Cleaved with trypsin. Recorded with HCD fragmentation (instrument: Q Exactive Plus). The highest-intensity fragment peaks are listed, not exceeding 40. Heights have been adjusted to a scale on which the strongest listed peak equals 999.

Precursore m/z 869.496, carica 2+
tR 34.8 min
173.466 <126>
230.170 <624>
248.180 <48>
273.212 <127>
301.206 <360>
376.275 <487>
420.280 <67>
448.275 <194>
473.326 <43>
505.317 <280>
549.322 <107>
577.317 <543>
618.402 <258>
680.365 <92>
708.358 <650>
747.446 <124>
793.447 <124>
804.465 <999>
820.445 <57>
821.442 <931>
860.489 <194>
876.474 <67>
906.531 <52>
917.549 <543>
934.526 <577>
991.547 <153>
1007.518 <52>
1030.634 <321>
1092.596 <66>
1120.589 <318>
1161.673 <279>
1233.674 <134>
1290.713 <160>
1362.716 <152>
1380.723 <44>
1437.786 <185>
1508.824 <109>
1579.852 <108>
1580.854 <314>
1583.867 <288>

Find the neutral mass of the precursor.
1736.977 Da = 2 × (m/z − 1.00728).

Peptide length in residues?
Peptide length = 11 residues.

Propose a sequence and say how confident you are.
(+229.16)-AFEMLIGEIEK(+229.16)
Confidence: confident, 99%

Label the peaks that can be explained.
230.170 is intact tag, 273.212 is a1+, 301.206 is b1+, 376.275 is y1+, 420.280 is a2+, 448.275 is b2+, 505.317 is y2+, 549.322 is a3+, 577.317 is b3+, 618.402 is y3+, 680.365 is a4+, 708.358 is b4+, 747.446 is y4+, 793.447 is a5+, 804.465 is y5+, 821.442 is b5+, 860.489 is prec-H2O++, 906.531 is a6+, 917.549 is y6+, 934.526 is b6+, 991.547 is b7+, 1030.634 is y7+, 1092.596 is a8+, 1120.589 is b8+, 1161.673 is y8+, 1233.674 is b9+, 1290.713 is y9+, 1362.716 is b10+, 1437.786 is y10+

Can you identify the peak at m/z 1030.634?
m/z 1030.634 is identified as y7+, representing the last 7 residues (LIGEIEK), charge 1+.

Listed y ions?
y1, y2, y3, y4, y5, y6, y7, y8, y9 and y10.

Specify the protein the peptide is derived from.
Putative GTP-binding protein (CTHT_0028020, G0S7G1, Chaetomium thermophilum), residues 206 to 216.

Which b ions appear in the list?
b1, b2, b3, b4, b5, b6, b7, b8, b9 and b10.